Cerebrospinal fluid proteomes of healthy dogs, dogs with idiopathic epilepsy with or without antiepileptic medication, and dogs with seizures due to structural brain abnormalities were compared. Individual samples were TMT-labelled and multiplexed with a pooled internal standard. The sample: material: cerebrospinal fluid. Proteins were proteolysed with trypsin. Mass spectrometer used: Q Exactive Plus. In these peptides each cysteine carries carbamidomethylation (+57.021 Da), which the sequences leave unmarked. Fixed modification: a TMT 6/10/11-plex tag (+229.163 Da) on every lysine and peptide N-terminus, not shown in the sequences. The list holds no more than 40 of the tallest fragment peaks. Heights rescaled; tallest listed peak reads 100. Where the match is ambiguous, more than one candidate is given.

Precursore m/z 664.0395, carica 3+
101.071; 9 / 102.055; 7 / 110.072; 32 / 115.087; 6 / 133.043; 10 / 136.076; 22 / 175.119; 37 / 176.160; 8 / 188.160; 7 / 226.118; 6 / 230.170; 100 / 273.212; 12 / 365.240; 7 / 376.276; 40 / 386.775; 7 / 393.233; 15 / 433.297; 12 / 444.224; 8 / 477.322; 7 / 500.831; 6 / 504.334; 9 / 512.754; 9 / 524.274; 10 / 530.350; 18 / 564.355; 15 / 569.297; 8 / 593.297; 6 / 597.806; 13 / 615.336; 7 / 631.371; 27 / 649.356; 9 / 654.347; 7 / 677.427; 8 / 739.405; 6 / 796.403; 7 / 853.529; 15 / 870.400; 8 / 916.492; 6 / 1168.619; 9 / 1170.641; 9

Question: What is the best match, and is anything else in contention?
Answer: {"ENREEHLGILGPQLR": 0.99}

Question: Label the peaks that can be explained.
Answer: 230.170: whole tag, 175.119: y1, 110.072: immonium H, 853.529: y8, 597.806: b8²⁺, 101.071: immonium Q, 512.754: b6²⁺, 444.224: b5²⁺, 569.297: b7²⁺, 654.347: b9²⁺, 102.055: immonium E, 739.405: b11²⁺

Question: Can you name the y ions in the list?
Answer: y1 and y8.